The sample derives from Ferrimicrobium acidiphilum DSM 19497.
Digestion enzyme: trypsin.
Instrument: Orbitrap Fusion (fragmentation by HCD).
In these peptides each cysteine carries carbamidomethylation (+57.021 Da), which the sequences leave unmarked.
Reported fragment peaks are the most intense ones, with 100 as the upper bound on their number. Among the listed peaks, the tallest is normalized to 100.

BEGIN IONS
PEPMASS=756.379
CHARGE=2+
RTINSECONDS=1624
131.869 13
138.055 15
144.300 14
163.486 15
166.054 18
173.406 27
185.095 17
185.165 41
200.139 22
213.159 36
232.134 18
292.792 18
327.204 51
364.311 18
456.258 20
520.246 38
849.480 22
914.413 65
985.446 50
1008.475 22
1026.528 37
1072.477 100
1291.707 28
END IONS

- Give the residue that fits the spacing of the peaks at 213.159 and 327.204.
  A residue mass of 114.043, that of asparagine (N), matches the observed gap of 114.045.

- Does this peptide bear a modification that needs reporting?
  The answer is yes: oxidation on M15.

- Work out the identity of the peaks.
  y1	166.054
y5	520.246
y9	914.413
y10	985.446
y11	1072.477
b2	213.159
b3	327.204
y11-CH4SO	1008.475
a2	185.165

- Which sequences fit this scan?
  LVNLSAAEGHPASVM[Oxidation], very high, 98%

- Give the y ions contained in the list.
  y1, y5, y9, y10 and y11.

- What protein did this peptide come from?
  Adenosylhomocysteinase (ahcY, A0A0D8FXT6), residues 344 to 358.

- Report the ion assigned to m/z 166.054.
  That peak, m/z 166.054, is y1: the last residue (M), charge 1+.